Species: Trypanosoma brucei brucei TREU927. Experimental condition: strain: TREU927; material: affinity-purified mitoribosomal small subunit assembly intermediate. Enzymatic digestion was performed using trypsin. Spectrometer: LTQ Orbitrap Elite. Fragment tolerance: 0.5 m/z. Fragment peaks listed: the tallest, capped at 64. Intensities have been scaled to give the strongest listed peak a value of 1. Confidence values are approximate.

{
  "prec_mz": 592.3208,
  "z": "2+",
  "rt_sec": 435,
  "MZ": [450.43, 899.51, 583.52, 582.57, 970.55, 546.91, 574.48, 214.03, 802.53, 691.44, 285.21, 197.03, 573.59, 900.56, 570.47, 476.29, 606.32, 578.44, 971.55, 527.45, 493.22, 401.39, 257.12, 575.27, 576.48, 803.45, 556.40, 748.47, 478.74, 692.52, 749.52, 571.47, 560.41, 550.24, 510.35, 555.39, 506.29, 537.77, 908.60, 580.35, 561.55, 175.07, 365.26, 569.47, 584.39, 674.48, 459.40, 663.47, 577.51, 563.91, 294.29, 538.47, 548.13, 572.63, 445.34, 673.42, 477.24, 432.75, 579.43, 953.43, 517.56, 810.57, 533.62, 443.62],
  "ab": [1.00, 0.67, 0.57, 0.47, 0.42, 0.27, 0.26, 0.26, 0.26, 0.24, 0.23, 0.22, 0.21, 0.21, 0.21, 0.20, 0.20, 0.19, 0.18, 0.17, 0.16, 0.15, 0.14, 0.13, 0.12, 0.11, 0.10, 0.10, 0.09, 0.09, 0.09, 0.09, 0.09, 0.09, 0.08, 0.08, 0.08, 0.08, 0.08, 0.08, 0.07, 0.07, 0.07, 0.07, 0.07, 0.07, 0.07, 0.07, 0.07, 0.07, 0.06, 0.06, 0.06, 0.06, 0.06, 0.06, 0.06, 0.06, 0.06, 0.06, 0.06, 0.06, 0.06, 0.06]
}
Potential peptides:
#1 GRAPPVIGC[+57.0215]TR	almost certain, 99%
PTMs: carbamidomethylation on C9
Elemental formula: C49H86N18O14S
Calculated mass: 1182.6292 Da
Precursor mass error: -1.8 ppm
Bonds covered: 9 of 10
Source protein: 50S ribosomal protein L17, putative (Tb08.11J15.1100, Q57YI7)
Position in protein: 10-20
Cleavage: one end was not made by the enzyme
Stretches of unproven order: P5-V6
Interpreted peaks: 175.07 (y1) | 214.03 (b2) | 257.12 (a3) | 285.21 (b3) | 365.26 (b4-NH3) | 450.43 (y8(2+)) | 493.22 (y4) | 560.41 (b6-H2O) | 563.91 (y10(2+)) | 578.44 (b6) | 579.43 (b6 iso1) | 583.52 (precursor-H2O(2+)) | 606.32 (y5) | 663.47 (a7) | 673.42 (b7-H2O) | 674.48 (b7-NH3) | 691.44 (b7) | 692.52 (b7 iso1) | 748.47 (b8) | 802.53 (y7) | 803.45 (y7 iso1) | 899.51 (y8) | 900.56 (y8 iso1) | 908.60 (b9) | 953.43 (y9-NH3) | 970.55 (y9) | 971.55 (y9 iso1)